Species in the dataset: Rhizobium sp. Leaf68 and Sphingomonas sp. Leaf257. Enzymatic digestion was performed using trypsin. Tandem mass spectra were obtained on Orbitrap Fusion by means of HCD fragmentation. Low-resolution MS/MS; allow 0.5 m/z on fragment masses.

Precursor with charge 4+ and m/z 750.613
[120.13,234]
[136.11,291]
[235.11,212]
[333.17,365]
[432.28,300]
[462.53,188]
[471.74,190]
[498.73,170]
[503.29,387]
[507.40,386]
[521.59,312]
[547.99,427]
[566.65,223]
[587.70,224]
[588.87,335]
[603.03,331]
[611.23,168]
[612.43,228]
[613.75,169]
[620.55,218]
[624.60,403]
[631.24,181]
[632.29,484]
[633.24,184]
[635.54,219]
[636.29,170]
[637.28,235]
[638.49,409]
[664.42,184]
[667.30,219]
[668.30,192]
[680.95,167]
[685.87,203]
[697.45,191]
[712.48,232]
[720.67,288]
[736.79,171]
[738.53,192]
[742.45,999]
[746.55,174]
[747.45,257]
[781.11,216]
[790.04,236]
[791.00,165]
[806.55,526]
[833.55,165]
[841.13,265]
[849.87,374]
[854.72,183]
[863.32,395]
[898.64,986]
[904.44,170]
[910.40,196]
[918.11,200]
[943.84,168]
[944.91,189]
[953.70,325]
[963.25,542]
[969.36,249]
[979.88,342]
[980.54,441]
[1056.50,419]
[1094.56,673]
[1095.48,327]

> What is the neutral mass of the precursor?
The expression (m/z − 1.00728) × 4 evaluates to 2998.423 Da.

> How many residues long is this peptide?
Residues: 27.

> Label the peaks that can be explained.
y17++ (898.64), y10 (1094.56), y15++ (806.55), y6 (632.29), y10++ (547.99), b11++ (638.49), y16++ (863.32), y5 (503.29), b15++ (849.87), y18++ (979.88), b10++ (603.03), y10 13C (1095.48), b17++ (953.70), y4 (432.28), imm(Y) (136.11), y13++ (720.67), y7 (747.45), imm(F) (120.13), b16+++ (612.43), b6 (667.30), b14++ (781.11), b16++ (918.11), y8 (910.40), b8++ (471.74), y6 13C (633.24), b17+++ (636.29)

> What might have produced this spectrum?
1. IGTEHEKFVYALGDHHAPSYDEASGIR, very strong, 99%